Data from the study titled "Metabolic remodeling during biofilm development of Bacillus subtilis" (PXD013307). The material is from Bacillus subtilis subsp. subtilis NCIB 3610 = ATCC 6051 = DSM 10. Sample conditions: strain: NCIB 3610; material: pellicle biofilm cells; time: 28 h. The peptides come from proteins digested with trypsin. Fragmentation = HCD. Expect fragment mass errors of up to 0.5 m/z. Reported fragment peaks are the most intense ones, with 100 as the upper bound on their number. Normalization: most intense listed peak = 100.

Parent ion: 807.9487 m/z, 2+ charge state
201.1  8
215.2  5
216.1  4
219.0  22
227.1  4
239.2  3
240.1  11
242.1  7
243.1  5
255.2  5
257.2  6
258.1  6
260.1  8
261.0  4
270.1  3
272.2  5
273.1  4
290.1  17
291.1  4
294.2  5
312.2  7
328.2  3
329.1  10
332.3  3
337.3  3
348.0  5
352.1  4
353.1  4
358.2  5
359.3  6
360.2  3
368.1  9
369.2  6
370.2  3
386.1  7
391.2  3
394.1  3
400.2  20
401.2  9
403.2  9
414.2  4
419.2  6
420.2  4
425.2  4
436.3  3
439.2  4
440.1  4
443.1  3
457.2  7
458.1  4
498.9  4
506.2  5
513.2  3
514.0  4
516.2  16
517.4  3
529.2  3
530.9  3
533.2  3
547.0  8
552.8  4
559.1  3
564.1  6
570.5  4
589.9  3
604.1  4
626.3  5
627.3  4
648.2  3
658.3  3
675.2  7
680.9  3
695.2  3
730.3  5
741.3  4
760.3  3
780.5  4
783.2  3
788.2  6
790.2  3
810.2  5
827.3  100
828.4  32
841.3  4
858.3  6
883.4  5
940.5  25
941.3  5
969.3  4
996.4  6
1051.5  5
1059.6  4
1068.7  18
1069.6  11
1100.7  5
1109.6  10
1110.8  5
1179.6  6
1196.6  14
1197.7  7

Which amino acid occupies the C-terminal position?
Residue: arginine (R).

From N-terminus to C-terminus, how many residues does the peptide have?
Residue count: 14.

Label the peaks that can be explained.
403.2 -> y3+ | 516.2 -> y4+ | 730.3 -> y6+ | 827.3 -> y7+ | 940.5 -> y8+ | 1068.7 -> y9+ | 1196.6 -> y10+ | 219.0 -> b2+ | 419.2 -> b4+ | 547.0 -> b5+ | 675.2 -> b6+ | 386.1 -> y3-NH3+ | 1179.6 -> y10-NH3+ | 201.1 -> b2-H2O+ | 529.2 -> b5-H2O+ | 658.3 -> b6-NH3+ | 391.2 -> a4+ | 290.1 -> y2+ or b3+ | 828.4 -> y7+ iso1 | 941.3 -> y8+ iso1 | 1069.6 -> y9+ iso1 | 1197.7 -> y10+ iso1

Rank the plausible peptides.
AFAEQQIPTILIDR
Probability: 99%
Other possibilities: -

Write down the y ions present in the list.
y3, y4, y6, y7, y8, y9 and y10.

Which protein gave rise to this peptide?
HTH-type transcriptional regulator KdgR (kdgR, P50844), residues 141 to 154.

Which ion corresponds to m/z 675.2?
The ion b6+ accounts for m/z 675.2: the first 6 residues (AFAEQQ), charge 1+.

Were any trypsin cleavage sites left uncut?
No missed cleavages.